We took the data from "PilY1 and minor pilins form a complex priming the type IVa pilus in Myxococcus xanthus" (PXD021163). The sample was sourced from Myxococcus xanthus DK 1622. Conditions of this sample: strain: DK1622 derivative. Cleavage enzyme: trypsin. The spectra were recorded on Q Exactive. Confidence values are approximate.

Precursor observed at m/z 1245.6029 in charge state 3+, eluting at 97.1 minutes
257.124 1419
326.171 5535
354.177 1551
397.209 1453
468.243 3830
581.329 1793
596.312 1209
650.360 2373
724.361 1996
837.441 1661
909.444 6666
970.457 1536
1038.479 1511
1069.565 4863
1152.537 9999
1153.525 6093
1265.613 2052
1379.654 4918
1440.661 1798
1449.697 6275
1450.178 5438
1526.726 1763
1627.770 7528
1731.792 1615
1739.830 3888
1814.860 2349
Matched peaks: 650.36: y6, 909.44: y9, 1038.48: y10, 1152.54: y11, 1265.61: y12, 1379.65: y13, 1526.73: y14, 1627.77: y15, 1449.70: y27^2, 1739.83: y33^2, 257.12: b3, 354.18: b4, 724.36: b8, 837.44: b9, 1440.66: y27-H2O^2, 326.17: int PVE, 397.21: int PVEA, 468.24: int PVEAA, 581.33: int PVEAAI
What it could be: {"GAQPVEAAIPFEHTTSGLN(+0.98)SVTFNINEGSDFTGAVR": 0.40}